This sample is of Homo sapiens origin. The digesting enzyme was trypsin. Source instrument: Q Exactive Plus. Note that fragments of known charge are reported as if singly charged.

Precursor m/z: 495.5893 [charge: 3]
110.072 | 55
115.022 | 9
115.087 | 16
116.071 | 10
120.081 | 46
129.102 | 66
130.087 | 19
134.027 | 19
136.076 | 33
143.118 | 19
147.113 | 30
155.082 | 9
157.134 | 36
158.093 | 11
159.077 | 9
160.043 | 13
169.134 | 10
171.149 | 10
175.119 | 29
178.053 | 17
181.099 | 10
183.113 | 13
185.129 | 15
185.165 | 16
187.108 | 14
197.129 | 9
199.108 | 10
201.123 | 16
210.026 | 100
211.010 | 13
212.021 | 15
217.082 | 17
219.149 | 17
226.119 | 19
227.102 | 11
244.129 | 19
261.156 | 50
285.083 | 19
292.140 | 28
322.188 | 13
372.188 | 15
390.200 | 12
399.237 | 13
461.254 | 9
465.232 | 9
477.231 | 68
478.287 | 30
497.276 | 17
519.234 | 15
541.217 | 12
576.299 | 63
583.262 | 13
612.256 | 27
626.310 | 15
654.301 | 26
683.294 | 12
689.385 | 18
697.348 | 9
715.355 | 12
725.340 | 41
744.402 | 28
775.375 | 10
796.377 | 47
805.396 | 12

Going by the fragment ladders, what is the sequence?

Precursor m/z = 495.5893, charge = 3+, neutral mass = 1483.746 Da.

The y series is read from the C-terminus and starts from water plus a proton (19.018):
y1 147.113: +128.095 = K
y2 261.156: +114.043 = N
y3 390.200: +129.044 = E
y4 477.231: +87.031 = S
y5 576.299: +99.068 = V
y6 689.385: +113.086 = L/I
From the last y ion up to MH+: 795.37 = a stretch of undetermined residues

Beginning at a proton (1.007), read the b ions from the N-terminus:
b2 185.129: +184.122 = perhaps A + L/I (order unknown)
b3 322.188: +137.059 = H
b5 583.262: +261.074 = perhaps C(+57.02) + T, or M(+15.99) + N (order unknown)
b6 654.301: +71.039 = A
b7 725.340: +71.039 = A
b8 796.377: +71.037 = A

Combined: <gap 184.122>H<gap 261.074>AAALVSENK. These steps give only the mass of each gap. Each L may be isoleucine.

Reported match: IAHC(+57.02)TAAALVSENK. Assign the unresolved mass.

184.122 Da is IA, whose residues add up to 184.121.
261.074 Da is C(+57.02)T, whose residues add up to 261.078.
Calculated mass 1483.745 Da; observed 1483.746 Da.

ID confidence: confident
Ions assigned:
| m/z | ion |
|---|---|
| 147.113 | y1 |
| 261.156 | y2 |
| 390.200 | y3 |
| 477.231 | y4 |
| 576.299 | y5 |
| 689.385 | y6 |
| 185.129 | b2 |
| 322.188 | b3 |
| 583.262 | b5 |
| 292.140 | b5(2+) |
| 654.301 | b6 |
| 725.340 | b7 |
| 796.377 | b8 |
| 129.102 | y1-H2O |
| 130.087 | y1-NH3 |
| 244.129 | y2-NH3 |
| 372.188 | y3-H2O |
| 157.134 | a2 |
| 626.310 | a6 |
| 697.348 | a7 |
| 187.108 | internal-VS |
| 217.082 | internal-SE |
| 110.072 | imm. H |